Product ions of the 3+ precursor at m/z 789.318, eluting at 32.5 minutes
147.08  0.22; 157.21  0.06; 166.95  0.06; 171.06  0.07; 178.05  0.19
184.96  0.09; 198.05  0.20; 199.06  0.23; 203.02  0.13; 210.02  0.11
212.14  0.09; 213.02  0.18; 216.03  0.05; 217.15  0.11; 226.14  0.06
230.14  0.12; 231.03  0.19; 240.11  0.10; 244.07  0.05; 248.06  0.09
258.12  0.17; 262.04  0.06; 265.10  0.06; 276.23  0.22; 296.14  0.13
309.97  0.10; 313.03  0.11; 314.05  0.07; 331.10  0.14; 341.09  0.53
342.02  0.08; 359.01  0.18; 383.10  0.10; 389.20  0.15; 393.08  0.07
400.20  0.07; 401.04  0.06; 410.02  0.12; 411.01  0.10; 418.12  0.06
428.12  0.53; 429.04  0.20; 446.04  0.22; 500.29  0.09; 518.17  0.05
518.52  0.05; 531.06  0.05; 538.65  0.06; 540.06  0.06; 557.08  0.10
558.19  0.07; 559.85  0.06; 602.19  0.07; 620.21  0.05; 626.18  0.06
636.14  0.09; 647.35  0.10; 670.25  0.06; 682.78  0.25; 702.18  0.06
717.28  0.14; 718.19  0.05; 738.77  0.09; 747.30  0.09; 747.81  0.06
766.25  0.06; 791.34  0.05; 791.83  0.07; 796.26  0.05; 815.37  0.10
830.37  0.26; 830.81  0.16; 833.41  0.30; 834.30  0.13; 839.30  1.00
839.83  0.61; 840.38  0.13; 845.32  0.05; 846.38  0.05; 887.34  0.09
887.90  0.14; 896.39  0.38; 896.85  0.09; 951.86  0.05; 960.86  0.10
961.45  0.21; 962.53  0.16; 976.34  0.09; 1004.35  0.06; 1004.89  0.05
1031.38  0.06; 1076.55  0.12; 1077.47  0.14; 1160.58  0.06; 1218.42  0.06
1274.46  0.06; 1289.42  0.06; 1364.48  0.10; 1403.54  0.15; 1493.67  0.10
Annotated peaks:
- 147.08: y1 +K
- 276.23: y2 +E
- 389.20: y3 +L
- 518.17: y4 +E
- 647.35: y5 +E
- 833.41: y7 +GE
- 961.45: y8 +K
- 1076.55: y9 +D
- 1364.48: y11 +C[Carbamidomethyl]Q
- 682.78: y11++
- 1493.67: y12 +E
- 747.30: y12++
- 839.30: y14++ +PS
- 896.39: y15++ +N
- 960.86: y16++ +E
- 1004.35: y17++ +S
- 231.03: b2 +C[Pyro-carbamidomethyl]S
- 359.01: b3 +Q
- 446.04: b4 +S
- 796.26: b14++
- 258.12: y2-H2O
- 500.29: y4-H2O
- 815.37: y7-H2O
- 830.37: y14-H2O++
- 887.34: y15-H2O++
- 951.86: y16-H2O++
- 213.02: b2-H2O
- 341.09: b3-H2O
- 428.12: b4-H2O
- 557.08: b5-H2O
- 203.02: a2
- 331.10: a3
- 418.12: a4
- 845.32: a8
- 834.30: y7 isotope
Top candidate: C[Pyro-carbamidomethyl]SQSENPSEC[Carbamidomethyl]QDKGEEELEK
Chance of being right: 0.75
Lower-ranked matches: something unlisted, probability 0.25

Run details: Protease for the digest: trypsin. Fragmentation type: HCD. Fragment tolerance: 0.5 m/z.